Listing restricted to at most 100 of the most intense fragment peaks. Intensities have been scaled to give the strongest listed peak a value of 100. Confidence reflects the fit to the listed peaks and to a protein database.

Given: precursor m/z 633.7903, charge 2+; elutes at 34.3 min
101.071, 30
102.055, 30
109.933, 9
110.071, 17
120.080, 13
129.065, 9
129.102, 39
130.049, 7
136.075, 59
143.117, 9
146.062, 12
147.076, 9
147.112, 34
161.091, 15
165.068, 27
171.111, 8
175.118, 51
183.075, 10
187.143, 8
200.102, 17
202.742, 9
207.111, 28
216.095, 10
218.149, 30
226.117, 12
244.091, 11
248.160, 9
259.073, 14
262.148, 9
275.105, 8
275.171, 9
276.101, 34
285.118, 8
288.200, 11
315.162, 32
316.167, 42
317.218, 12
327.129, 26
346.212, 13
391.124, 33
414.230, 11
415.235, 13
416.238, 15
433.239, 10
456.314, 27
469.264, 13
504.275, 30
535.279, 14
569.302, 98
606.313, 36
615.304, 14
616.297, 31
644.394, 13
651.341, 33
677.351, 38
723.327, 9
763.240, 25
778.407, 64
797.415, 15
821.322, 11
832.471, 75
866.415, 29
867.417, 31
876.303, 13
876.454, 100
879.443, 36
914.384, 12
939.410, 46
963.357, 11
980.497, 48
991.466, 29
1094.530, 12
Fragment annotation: 147.112 y1, 248.160 y2, 433.239 y4, 504.275 y5, 651.341 y6, 876.454 y8, 991.466 y9, 276.101 b2, 391.124 b3, 129.102 y1-H2O, 415.235 y4-H2O, 259.073 b2-NH3, 327.129 b3-CH4SO, 101.071 imm(Q), 120.080 imm(F)
Leading candidate: M(+15.99)QDPQFAGQTK (confident)
Modified residues: oxidation on M1; Elemental formula: C53H83N15O19S; Calculated mass: 1265.5710 Da; Precursor error: -3.9 ppm; Share of listed intensity explained: 26%; Cleavages seen: 7 of 10; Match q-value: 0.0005; Protein match: DNA topoisomerase 4 subunit B (parE, Q9KPD9); Organism: Vibrio cholerae; Precursor neutral mass: 1265.566 Da; Residues the ladder does not order: M1-Q2, P4-Q5, G8-Q9

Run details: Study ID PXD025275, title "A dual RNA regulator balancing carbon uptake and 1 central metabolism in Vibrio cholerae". The sample originates from Vibrio cholerae O1 biovar El Tor str. N16961. The digest was prepared with trypsin. MS/MS on Q Exactive Plus, fragmentation by HCD.